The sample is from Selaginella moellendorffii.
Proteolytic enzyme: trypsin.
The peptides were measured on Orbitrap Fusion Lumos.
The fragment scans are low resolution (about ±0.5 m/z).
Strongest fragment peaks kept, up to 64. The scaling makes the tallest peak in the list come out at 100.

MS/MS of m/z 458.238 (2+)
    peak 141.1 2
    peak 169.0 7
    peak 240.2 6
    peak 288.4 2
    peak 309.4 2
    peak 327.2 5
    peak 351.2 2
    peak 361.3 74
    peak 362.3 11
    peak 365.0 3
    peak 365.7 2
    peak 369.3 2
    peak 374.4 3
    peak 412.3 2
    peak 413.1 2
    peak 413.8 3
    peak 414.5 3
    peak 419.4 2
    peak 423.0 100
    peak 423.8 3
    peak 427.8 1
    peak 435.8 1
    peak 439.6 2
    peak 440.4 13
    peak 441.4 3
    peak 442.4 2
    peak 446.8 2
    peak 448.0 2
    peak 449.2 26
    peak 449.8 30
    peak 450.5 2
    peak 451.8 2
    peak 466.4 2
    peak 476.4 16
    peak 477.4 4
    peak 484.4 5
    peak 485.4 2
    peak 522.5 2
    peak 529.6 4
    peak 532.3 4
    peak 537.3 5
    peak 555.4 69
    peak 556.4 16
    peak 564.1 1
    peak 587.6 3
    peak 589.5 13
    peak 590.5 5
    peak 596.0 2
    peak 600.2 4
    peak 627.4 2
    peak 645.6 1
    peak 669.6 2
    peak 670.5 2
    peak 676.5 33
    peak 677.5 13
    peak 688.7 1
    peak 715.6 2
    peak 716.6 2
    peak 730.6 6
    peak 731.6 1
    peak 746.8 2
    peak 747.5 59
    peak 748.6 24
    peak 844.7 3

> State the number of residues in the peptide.
8 residues in total.

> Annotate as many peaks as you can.
361.3 [y2 +WR], 476.4 [y3 +D], 589.5 [y4 +I], 676.5 [y5 +S], 747.5 [y6 +A], 374.4 [y6^2], 844.7 [y7 +P], 423.0 [y7^2], 240.2 [b3 +APA], 327.2 [b4 +S], 440.4 [b5 +I], 555.4 [b6 +D], 309.4 [b4-H2O], 537.3 [b6-H2O], 412.3 [a5], 449.2 [parent-H2O^2], 362.3 [y2 M+1], 441.4 [b5 M+1], 477.4 [y3 M+1], 556.4 [b6 M+1], 590.5 [y4 M+1], 677.5 [y5 M+1], 748.6 [y6 M+1]

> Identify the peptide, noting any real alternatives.
APASIDWR - confident